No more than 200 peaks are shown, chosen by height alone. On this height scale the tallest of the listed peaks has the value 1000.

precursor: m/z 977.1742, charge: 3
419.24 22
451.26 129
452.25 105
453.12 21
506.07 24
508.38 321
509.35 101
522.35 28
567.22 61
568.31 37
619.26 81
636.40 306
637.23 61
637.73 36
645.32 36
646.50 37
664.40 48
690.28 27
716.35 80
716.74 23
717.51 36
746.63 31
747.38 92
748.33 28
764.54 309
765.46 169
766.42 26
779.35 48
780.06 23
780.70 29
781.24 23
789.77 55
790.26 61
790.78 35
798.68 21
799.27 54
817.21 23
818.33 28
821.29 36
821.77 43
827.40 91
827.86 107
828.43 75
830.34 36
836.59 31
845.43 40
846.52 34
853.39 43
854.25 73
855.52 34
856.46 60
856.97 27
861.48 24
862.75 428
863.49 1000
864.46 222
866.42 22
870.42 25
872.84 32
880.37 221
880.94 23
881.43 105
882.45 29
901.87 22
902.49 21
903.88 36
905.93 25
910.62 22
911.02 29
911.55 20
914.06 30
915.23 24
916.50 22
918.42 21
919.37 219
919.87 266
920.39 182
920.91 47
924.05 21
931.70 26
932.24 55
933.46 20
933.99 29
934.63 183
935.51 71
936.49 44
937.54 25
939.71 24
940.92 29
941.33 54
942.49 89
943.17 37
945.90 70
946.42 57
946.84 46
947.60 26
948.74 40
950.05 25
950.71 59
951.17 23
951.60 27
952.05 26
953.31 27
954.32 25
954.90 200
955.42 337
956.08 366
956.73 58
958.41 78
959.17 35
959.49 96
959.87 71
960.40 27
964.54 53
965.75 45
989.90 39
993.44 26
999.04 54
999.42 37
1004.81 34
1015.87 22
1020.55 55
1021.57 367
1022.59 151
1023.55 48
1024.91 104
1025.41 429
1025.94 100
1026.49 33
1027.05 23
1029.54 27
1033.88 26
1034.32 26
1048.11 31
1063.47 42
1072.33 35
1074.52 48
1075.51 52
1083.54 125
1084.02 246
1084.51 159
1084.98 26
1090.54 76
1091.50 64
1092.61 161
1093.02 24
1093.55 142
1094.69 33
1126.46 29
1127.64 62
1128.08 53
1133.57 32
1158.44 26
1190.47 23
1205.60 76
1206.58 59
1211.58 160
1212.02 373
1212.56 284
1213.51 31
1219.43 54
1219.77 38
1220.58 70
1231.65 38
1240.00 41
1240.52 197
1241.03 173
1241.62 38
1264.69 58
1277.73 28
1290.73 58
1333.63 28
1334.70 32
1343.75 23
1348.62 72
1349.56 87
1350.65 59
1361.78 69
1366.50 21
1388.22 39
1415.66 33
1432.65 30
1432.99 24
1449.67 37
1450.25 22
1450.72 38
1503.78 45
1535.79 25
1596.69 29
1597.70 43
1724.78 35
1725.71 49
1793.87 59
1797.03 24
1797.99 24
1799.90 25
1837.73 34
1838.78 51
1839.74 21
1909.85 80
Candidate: [+304.2071]-FDPDTPLEETM[+15.9949]GALASAVQQGK[+304.2071]
Estimated confidence: confident
Backbone bonds with an ion: 18 of 21
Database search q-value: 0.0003
Source protein: Putative ion channel subunit (KY5_5152c, A0A291QED4)
Position in protein: 154-175
Organism: Streptomyces formicae
Precursor neutral mass: 2928.501 Da
Stretches of unproven order: F1-D2, P6-L7
Fragment annotation:
451.26  y1+
508.38  y2+
636.40  y3+
764.54  y4+
863.49  y5+
934.63  y6+
1021.57  y7+
1092.61  y8+
1025.41  y17++
567.22  b2+
664.40  b3+
779.35  b4+
880.37  b5+
1090.54  b7+
1348.62  b9+
1449.67  b10+
1596.69  b11+
827.86  b12++
1724.78  b13+
862.75  b13++
919.37  b14++
955.42  b15++
1084.02  b18++
1212.02  b20++
1240.52  b21++
619.26  y3-NH3+
747.38  y4-NH3+
959.49  b6-H2O+
509.35  y2+ isotope
637.23  y3+ isotope
748.33  y4-NH3+ isotope
765.46  y4+ isotope
864.46  y5+ isotope
935.51  y6+ isotope
1022.59  y7+ isotope
1091.50  b7+ isotope

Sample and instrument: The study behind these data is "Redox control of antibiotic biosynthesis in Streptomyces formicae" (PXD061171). This sample is of Streptomyces formicae origin. Recorded for this sample: material: whole-cell biomass; medium: SFM agar; time: 5 days growth. Proteins were digested with trypsin. Acquisition details: instrument Orbitrap Eclipse, fragmentation CID. Fragment tolerance: 0.5 m/z.